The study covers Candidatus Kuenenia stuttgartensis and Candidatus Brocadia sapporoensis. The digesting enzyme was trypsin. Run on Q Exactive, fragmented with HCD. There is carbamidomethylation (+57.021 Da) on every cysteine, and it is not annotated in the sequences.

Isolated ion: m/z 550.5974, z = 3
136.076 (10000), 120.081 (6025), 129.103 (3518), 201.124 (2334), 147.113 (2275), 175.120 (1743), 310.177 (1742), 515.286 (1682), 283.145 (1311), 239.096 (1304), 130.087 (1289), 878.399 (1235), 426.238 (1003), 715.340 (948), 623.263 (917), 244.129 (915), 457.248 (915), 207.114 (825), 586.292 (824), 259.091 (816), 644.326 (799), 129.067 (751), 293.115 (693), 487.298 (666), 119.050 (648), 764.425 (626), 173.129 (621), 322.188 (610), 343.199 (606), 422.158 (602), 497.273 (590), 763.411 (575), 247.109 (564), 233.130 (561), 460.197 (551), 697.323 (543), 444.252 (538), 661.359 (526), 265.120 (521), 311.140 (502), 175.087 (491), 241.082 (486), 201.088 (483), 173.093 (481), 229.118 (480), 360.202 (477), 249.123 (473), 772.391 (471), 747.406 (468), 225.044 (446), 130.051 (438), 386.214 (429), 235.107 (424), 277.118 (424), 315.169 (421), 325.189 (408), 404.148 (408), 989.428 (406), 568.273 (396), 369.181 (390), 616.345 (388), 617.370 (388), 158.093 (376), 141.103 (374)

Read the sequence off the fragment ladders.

Taking the precursor at m/z 550.5974 with its charge of 3+, we get a neutral mass of 1648.770 Da.

y ladder (C-terminus first), start = water + proton (19.018):
y1 147.113: +128.095 = K
y2 310.177: +163.064 = Y
y3 457.248: +147.071 = F
y4 586.292: +129.044 = E
y5 715.340: +129.048 = E
y6 878.399: +163.059 = Y
Gap from the last y ion to MH+: 771.38 = a stretch that the mass alone does not identify

The b series is read from the N-terminus and starts from a proton (1.007):
b2 244.129: +243.122 = tentatively D + K, or R + S, order unknown
b3 343.199: +99.070 = V
b4 444.252: +101.053 = T
b5 515.286: +71.034 = A
b6 644.326: +129.040 = E
b7 772.391: +128.065 = Q

These singly charged ions give only part of the sequence: {243.122}VTAEQYEEFYK.

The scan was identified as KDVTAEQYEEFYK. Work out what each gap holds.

- KD: calculated 243.122, observed 243.122
Whole peptide: calculated 1648.762 Da, measured 1648.770.

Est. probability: 0.99
Ions assigned:
ion	m/z
imm F	120.08
y1-18	129.10
y1-17	130.09
imm Y	136.08
y1	147.11
int(TA)	173.09
int(VT-28)	173.13
int(AE)	201.09
int(VT)	201.12
b2	244.13
int(EF-28)	249.12
int(YE-28)	265.12
int(EF)	277.12
int(FY-28)	283.15
int(YE)	293.12
y2	310.18
int(FY)	311.14
b3-18	325.19
b3	343.20
int(YEE-18)	404.15
int(YEE)	422.16
b4-18	426.24
b4	444.25
y3	457.25
b5-18	497.27
b5	515.29
y4-18	568.27
y4	586.29
b6	644.33
y5-18	697.32
y5	715.34
b7	772.39
y6	878.40
y7-17	989.43